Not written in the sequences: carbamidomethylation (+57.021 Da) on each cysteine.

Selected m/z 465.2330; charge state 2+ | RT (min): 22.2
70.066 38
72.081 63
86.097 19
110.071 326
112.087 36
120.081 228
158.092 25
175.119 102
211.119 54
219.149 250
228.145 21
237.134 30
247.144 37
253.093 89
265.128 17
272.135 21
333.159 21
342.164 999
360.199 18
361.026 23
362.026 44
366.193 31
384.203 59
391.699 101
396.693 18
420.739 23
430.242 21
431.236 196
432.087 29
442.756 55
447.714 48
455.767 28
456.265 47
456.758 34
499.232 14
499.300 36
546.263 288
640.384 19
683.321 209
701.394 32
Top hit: FVHDAQGR
Certainty: 99%
PTMs: none
Molecular formula: C40H60N14O12
Theoretical neutral mass: 928.4515 Da
Mass error: -0.1 ppm
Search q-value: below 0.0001
Protein: Pyochelin synthetase PchE (pchE, G3XCV2)
Position in protein: 914-921
Species: Pseudomonas aeruginosa
Residues whose order the peaks leave open: Q6-G7
Assigned peaks:
72.081	Imm-V
110.071	Imm-H
112.087	Imm-R-NH3
120.081	Imm-F
158.092	y_1-NH3
175.119	y_1
219.149	a_2
237.134	int VH
247.144	b_2
253.093	int HD
333.159	y_6-H2O 2+
342.164	y_6 2+
360.199	y_3
366.193	b_3-H2O
384.203	b_3
391.699	y_7 2+
431.236	y_4
499.232	b_4
546.263	y_5
683.321	y_6

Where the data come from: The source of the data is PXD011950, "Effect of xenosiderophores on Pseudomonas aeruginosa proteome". Species sampled: Pseudomonas aeruginosa PAO1. Cells lysed by sonication; protein precipitated with ammonium acetate in methanol, reduced, alkylated and digested with trypsin; nanoLC-MS/MS on an EASY-nLC 1000 with a Q Exactive Plus, label-free shotgun proteomics. The sample: strain: PAO1; material: cell lysate; medium: iron-starvation medium. The protease here was trypsin.